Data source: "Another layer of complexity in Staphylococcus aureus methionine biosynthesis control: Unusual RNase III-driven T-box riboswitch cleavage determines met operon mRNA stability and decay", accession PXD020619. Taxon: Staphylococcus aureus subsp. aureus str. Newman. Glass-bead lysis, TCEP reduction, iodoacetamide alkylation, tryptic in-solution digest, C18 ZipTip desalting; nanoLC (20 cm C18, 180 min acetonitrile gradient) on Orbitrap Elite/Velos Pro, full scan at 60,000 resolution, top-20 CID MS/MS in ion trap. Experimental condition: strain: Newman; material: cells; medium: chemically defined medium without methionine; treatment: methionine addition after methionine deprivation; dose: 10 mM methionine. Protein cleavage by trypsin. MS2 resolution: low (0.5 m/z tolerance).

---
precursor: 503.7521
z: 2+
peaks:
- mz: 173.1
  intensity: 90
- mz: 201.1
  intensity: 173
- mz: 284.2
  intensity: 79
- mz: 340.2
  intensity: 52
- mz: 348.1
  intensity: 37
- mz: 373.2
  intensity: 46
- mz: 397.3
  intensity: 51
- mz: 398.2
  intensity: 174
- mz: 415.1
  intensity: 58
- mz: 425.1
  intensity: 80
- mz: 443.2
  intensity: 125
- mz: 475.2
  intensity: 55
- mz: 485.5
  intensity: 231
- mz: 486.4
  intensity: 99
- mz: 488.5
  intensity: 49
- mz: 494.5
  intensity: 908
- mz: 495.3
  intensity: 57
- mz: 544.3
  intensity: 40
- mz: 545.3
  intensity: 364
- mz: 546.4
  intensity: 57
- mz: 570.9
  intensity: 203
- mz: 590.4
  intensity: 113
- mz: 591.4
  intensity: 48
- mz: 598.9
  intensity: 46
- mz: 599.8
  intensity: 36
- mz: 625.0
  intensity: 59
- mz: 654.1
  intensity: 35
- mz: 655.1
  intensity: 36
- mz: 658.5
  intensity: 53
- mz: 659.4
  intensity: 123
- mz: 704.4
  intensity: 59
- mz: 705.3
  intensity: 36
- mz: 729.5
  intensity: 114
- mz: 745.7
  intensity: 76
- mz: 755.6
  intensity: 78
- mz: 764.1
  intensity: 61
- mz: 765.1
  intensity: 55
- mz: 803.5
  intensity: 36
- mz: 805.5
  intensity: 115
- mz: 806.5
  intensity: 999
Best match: AEFDFIEK[Label:13C(6)15N(2)]
Estimated confidence: 99%
Formula: C41[13C]6H67N7[15N]2O15
Precursor mass error: -0.2 ppm
Share of listed intensity explained: 48%
Source protein: GMP reductase (guaC, A6QGN9)
Residues: 96-103
Species: Staphylococcus aureus
Order not shown by the fragments: A1-E2, E7-K8
Fragment annotation: 806.5 -> y6; 494.5 -> precursor-H2O++; 201.1 -> b2; 659.4 -> y5; 173.1 -> a2; 284.2 -> y2; 397.3 -> y3; 544.3 -> y4; 348.1 -> b3